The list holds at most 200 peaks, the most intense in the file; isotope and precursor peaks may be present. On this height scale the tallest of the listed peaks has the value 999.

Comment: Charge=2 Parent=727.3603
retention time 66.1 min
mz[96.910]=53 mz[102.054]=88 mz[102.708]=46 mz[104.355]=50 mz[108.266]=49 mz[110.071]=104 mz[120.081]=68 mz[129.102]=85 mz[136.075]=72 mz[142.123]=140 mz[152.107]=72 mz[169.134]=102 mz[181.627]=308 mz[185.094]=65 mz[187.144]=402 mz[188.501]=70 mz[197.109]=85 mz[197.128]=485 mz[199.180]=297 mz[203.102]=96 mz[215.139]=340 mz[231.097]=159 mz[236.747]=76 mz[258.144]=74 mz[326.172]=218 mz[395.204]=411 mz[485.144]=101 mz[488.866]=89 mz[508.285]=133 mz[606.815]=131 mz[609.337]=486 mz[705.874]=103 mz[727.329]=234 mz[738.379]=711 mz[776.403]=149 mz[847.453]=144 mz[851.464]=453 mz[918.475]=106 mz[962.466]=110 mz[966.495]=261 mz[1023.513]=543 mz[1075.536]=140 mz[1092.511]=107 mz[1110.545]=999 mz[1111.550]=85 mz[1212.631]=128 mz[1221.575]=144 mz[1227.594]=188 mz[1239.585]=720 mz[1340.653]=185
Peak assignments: y3 +GRY at 395.204, y4 +I at 508.285, y5 +T at 609.337, y6 +E at 738.379, y7 +I at 851.464, y8 +D at 966.495, y9 +G at 1023.513, y10 +S at 1110.545, y11 +E at 1239.585, b2 +LT at 215.139, y11-H2O at 1221.575, b2-H2O at 197.128, b3-H2O at 326.172, a2 at 187.144, internal TE-CO at 203.102, internal TE at 231.097, imm(E) at 102.054, imm(Y) at 136.075, y10 isotope at 1111.550
Ranking:
#1 LTESGDIETIGRY (confidence 99%)
Formula: C62H100N16O24
Calculated mass: 1452.7096 Da
Precursor mass error: -2.5 ppm
Precursor neutral mass: 1452.706 Da
Cleavage: one end was not made by the enzyme
Stretches of unproven order: L1-T2, G11-Y13

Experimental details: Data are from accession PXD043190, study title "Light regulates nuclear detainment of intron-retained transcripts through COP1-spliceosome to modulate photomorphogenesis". Source organism: Arabidopsis thaliana. Sample conditions: genotype: DCS1 overexpression (YFP tag); treatment: immunoprecipitation bait DCS1 (YFP tag). Proteolytic enzyme: trypsin. Measured on Orbitrap Fusion (HCD).